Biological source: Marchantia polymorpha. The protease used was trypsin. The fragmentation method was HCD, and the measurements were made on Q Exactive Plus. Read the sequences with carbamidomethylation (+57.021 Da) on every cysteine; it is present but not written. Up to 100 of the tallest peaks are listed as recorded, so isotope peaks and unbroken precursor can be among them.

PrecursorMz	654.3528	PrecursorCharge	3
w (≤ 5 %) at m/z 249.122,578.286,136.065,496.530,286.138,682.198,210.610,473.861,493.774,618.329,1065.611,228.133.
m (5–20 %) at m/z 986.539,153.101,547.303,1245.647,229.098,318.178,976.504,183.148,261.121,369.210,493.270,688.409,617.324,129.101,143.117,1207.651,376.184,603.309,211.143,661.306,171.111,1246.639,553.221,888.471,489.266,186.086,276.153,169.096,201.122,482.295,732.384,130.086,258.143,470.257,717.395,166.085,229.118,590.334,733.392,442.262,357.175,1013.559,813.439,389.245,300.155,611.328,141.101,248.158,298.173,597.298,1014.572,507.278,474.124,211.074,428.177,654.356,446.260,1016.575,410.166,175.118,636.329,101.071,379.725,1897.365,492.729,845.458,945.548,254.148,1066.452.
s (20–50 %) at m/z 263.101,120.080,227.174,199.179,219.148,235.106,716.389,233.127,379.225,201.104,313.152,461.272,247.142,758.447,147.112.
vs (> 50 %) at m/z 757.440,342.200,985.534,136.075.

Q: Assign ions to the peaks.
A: [(147.112, "y_1+"), (276.153, "y_2+"), (547.303, "y_5+"), (757.440, "y_7+"), (379.225, "y_7++"), (888.471, "y_8+"), (985.534, "y_9+"), (493.270, "y_9++"), (1245.647, "y_11+"), (247.142, "b_2+"), (318.178, "b_3+"), (603.309, "b_6+"), (716.389, "b_7+"), (813.439, "b_8+"), (976.504, "b_9+"), (129.101, "y_1-H2O+"), (130.086, "y_1-NH3+"), (258.143, "y_2-H2O+"), (442.262, "y_4-H2O+"), (219.148, "a_2+"), (286.138, "internal-VEG"), (298.173, "internal-PIS"), (300.155, "internal-AVE"), (357.175, "internal-AVEG"), (369.210, "internal-PISA"), (482.295, "internal-PISAI"), (597.298, "internal-PMPISA"), (120.080, "imm(F)"), (136.075, "imm(Y)"), (379.725, "y_7++ 13C"), (493.774, "y_9++ 13C"), (717.395, "b_7+ 13C"), (758.447, "y_7+ 13C"), (986.539, "y_9+ 13C"), (1246.639, "y_11+ 13C")]

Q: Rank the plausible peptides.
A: FVAVEGLPYPMPISAIEK (99%)

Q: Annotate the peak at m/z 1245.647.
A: The signal at m/z 1245.647 is annotated y_11+: the last 11 residues (PYPMPISAIEK), charge 1+.